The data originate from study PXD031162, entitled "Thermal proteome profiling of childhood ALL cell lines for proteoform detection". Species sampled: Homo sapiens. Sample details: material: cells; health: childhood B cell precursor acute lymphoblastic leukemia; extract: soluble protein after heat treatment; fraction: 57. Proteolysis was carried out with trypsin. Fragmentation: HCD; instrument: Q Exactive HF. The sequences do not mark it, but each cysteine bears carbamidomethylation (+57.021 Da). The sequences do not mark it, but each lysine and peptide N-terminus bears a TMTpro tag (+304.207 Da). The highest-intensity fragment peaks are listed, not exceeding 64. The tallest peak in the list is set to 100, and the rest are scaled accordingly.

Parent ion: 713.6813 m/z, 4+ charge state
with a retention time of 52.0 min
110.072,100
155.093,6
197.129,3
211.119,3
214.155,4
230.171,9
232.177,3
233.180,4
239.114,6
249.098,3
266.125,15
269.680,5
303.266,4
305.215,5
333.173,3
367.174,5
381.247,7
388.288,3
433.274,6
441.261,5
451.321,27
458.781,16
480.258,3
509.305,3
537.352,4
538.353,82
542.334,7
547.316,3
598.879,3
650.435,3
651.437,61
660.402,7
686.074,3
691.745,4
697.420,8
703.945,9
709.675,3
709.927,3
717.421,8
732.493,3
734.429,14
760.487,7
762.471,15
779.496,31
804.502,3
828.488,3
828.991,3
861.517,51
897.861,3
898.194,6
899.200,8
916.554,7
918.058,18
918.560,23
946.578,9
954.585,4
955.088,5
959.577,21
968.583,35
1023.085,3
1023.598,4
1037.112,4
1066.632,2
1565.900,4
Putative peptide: QGGLGPIRIPLLSDLTHQISK
Confidence in the match: 99%
Bonds covered: 15 of 20
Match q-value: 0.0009
Neutral mass: 2850.696 Da
Residues whose order the peaks leave open: P6-R8, P10-L11, S13-D14
Peak assignments: imm(H) 110.07, int. TH-CO 211.12, int. TH 239.11, int. HQ 266.13, y2^2 269.68, cleaved tag 305.22, int. THQ 367.17, y4-H2O^2 381.25, b1 433.27, y1 451.32, y5^2 458.78, int. LTHQ 480.26, y6^2 509.31, y2 538.35, b8^2 542.33, b3 547.32, b9^2 598.88, y3 651.44, b4 660.40, b17^3 691.75, b11^2 703.95, b5 717.42, b18^3 734.43, b12^2 760.49, y4-NH3 762.47, y4 779.50, y12^2 828.49, y12^2 iso1 828.99, b14^2 861.52, y5 916.55, b15^2 918.06, b15^2 iso1 918.56, b16-H2O^2 959.58, b16^2 968.58, b17^2 1037.11, b8-NH3 1066.63